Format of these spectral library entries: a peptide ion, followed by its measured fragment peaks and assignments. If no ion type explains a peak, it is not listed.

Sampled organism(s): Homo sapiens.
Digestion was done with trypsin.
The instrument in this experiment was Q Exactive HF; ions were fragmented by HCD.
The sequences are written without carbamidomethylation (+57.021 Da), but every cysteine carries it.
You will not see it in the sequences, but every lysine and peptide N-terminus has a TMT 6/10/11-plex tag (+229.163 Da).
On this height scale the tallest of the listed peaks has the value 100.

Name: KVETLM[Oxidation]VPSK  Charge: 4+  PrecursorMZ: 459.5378
[185.092, 4] int PS|[230.170, 63] cleaved tag|[280.684, 15] y3^2+|[294.218, 7] b1^2+
[343.752, 8] b2^2+|[376.276, 50] y1|[408.273, 68] b3^2+|[449.792, 32] b4-18^2+
[463.308, 63] y2|[506.334, 11] b5-18^2+|[515.339, 100] b5^2+|[542.350, 6] y3-18
[560.361, 88] y3|[588.857, 9] b6^2+|[659.431, 5] y4|[916.587, 7] b4
Match probability: 0.99

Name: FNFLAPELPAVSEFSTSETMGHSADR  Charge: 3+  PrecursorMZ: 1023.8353
[110.072, 14] imm(H)|[120.081, 14] imm(F)|[175.119, 29] y1|[230.170, 57] cleaved tag
[268.166, 10] int PAV|[298.140, 7] int APE|[340.187, 11] int PEL|[377.239, 7] b1
[448.215, 7] y4|[491.282, 21] b2|[610.356, 19] a3|[638.350, 52] b3
[642.295, 12] y6|[723.439, 11] a4|[751.434, 60] b4|[773.336, 6] y7
[794.477, 6] a5|[822.471, 100] b5|[874.384, 11] y8|[1003.427, 6] y9
[1020.573, 7] a7|[1048.567, 40] b7|[1090.459, 9] y10|[1161.651, 14] b8
[1191.508, 7] y11|[1278.540, 12] y12|[1425.604, 6] y13
Match probability: 0.99

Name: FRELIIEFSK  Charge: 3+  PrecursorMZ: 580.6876
[120.081, 88] imm(F)|[215.139, 10] int EL-28|[230.170, 100] cleaved tag|[243.134, 9] int EL
[267.174, 21] b2^2+|[331.695, 51] b3^2+|[376.276, 62] y1|[388.237, 34] b4^2+
[444.778, 23] b5^2+|[463.308, 82] y2|[501.320, 15] b6^2+|[516.314, 13] b2-17
[533.339, 7] b2|[565.843, 29] b7^2+|[610.376, 63] y3|[645.356, 69] b3-17
[662.383, 13] b3|[721.409, 18] y4-18|[739.419, 52] y4|[747.472, 13] a4
[758.440, 68] b4-17|[775.467, 22] b4|[852.502, 25] y5|[860.556, 28] a5
[871.524, 36] b5-17|[888.550, 23] b5|[973.640, 11] a6|[1001.636, 9] b6
[1102.682, 17] a7|[1130.677, 21] b7
Match probability: 0.99